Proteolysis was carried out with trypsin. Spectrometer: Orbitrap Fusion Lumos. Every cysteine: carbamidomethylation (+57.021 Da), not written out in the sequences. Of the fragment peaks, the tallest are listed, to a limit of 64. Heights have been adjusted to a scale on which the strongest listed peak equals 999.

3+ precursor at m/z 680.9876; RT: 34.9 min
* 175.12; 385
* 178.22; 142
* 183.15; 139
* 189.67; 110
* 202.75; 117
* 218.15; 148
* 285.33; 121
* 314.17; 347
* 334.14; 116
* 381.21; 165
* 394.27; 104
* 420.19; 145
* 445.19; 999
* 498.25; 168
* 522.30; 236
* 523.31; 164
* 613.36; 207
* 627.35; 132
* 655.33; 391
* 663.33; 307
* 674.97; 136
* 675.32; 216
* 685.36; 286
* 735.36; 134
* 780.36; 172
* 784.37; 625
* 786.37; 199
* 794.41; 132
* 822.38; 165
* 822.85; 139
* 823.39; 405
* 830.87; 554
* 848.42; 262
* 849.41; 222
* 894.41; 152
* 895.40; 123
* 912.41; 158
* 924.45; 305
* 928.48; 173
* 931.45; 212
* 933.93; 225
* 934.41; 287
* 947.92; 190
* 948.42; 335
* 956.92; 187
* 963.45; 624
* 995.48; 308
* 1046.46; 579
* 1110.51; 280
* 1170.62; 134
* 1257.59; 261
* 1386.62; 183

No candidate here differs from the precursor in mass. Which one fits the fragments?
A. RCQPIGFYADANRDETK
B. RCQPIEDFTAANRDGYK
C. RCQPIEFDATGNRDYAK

Answer: C
b and y ions matched to peaks: 5 for A, 11 for B and 17 for C.

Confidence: 0.99
Fragment ions:
218.15 → y2
334.14 → int FDA
381.21 → y3
445.19 → b3
498.25 → y9++
655.33 → b5
675.32 → prec-NH3+++
784.37 → b6
823.39 → y7
830.87 → b14++
912.41 → b15++
924.45 → y8
931.45 → b7
933.93 → y16-H2O++
934.41 → y16-NH3++
947.92 → b16++
948.42 → b16++ isotope
995.48 → y9
1046.46 → b8
1110.51 → y10
1257.59 → y11
1386.62 → y12